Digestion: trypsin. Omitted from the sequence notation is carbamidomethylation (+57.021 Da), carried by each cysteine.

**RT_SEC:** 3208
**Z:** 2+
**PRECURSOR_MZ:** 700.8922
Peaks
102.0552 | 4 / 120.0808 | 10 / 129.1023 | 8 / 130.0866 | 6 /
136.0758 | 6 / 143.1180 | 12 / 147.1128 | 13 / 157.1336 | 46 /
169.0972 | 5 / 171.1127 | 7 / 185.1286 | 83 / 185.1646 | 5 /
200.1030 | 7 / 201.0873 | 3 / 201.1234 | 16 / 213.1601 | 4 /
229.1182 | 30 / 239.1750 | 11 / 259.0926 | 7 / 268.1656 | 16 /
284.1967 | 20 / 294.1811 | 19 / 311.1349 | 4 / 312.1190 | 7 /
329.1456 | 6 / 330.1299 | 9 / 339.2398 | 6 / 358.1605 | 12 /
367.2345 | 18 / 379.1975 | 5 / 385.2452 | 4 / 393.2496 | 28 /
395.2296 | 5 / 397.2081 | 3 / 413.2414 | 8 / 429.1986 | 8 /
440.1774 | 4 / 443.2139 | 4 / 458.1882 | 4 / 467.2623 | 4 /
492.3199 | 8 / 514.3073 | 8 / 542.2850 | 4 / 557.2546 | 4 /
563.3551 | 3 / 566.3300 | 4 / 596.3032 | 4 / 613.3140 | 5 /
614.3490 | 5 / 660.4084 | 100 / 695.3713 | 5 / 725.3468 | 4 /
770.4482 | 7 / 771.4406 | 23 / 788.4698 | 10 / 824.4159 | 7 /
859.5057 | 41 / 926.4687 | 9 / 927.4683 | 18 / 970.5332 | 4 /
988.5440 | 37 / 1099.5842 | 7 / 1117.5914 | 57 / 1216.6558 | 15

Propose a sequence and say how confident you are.
ALVEEAQPAVVFK
Confidence: very high

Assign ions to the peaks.
immonium E 102.0552; immonium F 120.0808; y1-H2O 129.1023; y1-NH3 130.0866; internal AV-CO 143.1180; y1 147.1128; a2 157.1336; internal PA 169.0972; internal AV 171.1127; b2 185.1286; internal LV-CO 185.1646; internal AQ 200.1030; internal EA 201.0873; internal VE-CO 201.1234; internal LV 213.1601; internal VE 229.1182; internal EE 259.0926; internal PAV 268.1656; b3 284.1967; y2 294.1811; internal EAQ-H2O 311.1349; internal EEA-H2O 312.1190; internal EAQ 329.1456; internal EEA 330.1299; internal VEE 358.1605; internal PAVV 367.2345; a4 385.2452; y3 393.2496; b4-H2O 395.2296; b4 413.2414; internal VEEA 429.1986; internal EEAQ 458.1882; y4 492.3199; b5 542.2850; y5 563.3551; b6 613.3140; y6 660.4084; y7-NH3 771.4406; y7 788.4698; y8 859.5057; y9-H2O 970.5332; y9 988.5440; y10-H2O 1099.5842; y10 1117.5914; y11 1216.6558

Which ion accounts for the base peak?
The identity of the m/z 660.4084 peak is y6: the last 6 residues (PAVVFK), charge 1+.

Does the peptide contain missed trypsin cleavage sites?
There are none.